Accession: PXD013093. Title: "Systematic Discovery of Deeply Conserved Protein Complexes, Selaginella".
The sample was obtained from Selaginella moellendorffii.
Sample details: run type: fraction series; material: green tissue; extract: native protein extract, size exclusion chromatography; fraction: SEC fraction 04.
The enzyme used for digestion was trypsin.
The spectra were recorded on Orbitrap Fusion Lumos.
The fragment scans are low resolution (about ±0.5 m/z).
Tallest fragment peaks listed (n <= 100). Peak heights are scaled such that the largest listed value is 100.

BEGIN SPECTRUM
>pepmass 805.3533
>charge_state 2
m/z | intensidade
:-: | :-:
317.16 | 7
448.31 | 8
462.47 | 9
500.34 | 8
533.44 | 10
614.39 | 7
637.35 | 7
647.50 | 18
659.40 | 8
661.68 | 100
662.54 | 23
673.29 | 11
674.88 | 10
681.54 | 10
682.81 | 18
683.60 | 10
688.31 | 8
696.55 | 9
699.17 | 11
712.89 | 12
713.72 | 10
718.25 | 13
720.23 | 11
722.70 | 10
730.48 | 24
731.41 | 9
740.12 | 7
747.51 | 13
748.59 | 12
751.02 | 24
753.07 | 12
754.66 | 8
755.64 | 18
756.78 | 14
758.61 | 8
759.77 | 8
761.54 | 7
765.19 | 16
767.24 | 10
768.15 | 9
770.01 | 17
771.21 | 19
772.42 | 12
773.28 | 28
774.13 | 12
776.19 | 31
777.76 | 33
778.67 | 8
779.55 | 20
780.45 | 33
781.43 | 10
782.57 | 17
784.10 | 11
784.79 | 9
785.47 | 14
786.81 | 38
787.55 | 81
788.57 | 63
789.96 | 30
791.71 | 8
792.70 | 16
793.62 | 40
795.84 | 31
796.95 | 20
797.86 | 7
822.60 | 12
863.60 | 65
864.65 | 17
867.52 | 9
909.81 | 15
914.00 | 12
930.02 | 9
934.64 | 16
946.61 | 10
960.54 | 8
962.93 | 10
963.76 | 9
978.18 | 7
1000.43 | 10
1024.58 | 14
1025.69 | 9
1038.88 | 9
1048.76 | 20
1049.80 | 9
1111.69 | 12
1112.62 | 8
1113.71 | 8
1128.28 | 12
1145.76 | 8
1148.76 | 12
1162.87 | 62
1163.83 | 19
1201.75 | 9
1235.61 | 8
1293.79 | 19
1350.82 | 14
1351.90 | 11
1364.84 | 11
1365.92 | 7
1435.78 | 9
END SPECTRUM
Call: MNAMNNASENASDLK (prob. 99%)
Formula: C62H104N20O26S2
Calculated mass: 1608.6872 Da
Bond coverage: 12 of 14
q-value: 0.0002
Precursor neutral mass: 1608.692 Da
Order not shown by the fragments: S8-E9, L14-K15
Labelled peaks:
b_3: 317.16
b_4: 448.31
y_4: 462.47
y_5: 533.44
y_6: 647.50
b_6-17: 659.40
b_7-17: 730.48
b_7-17 13C: 731.41
y_14^2+: 740.12
b_7: 747.51
y_7-18: 758.61
y_8: 863.60
y_8 13C: 864.65
y_9: 934.64
y_10: 1048.76
y_10 13C: 1049.80
b_11: 1148.76
y_11: 1162.87
y_11 13C: 1163.83
b_12: 1235.61
y_12: 1293.79
b_13: 1350.82
b_13 13C: 1351.90
y_13: 1364.84
y_13 13C: 1365.92